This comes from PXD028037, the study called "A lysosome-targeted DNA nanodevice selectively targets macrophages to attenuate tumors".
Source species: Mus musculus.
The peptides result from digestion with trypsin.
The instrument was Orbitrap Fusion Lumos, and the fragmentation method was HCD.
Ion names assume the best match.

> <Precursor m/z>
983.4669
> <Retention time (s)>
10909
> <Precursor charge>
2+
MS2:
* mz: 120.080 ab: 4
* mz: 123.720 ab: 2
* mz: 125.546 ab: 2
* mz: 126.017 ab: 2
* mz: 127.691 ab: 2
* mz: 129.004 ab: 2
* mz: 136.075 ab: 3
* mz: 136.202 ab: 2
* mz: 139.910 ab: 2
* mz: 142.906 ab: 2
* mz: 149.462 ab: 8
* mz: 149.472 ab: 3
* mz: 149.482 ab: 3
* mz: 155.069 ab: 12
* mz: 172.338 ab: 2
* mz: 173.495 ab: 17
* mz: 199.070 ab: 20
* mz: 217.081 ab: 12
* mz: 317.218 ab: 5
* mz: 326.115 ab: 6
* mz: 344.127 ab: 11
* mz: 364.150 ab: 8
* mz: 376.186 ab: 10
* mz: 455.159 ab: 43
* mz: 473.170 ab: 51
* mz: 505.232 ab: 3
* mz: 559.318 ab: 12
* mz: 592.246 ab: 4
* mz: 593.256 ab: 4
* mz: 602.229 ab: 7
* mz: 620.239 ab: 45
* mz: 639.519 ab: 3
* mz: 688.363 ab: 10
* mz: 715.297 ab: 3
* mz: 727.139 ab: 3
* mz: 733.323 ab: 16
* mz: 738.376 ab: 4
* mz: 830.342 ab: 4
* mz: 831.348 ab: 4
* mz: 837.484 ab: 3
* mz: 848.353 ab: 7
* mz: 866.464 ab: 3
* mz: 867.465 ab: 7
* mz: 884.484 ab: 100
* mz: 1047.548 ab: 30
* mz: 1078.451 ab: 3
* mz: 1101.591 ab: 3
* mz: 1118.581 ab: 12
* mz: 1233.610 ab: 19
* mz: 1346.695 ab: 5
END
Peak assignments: y3 +GLK (317.22), y5 +NQ (559.32), y6 +E (688.36), y8 +PV (884.48), y9 +Y (1047.55), y10 +A (1118.58), y11 +D (1233.61), y12 +L (1346.70), b3 +C[Pyro-carbamidomethyl]LS (344.13), b4 +E (473.17), b5 +F (620.24), b6 +L (733.32), b7 +D (848.35), y8-NH3 (867.47), y13-H2O^2 (738.38), b3-H2O (326.12), b4-H2O (455.16), b5-H2O (602.23), b7-H2O (830.34), a5 (592.25), internal SE-H2O (199.07), internal SE (217.08), internal SEF (364.15), internal FLD (376.19), internal EFLD (505.23), immonium F (120.08), immonium Y (136.08), b7-H2O iso1 (831.35)
Match: C[Pyro-carbamidomethyl]LSEFLDAYPVENQGLK 0.70
Neutral mass: 1964.919 Da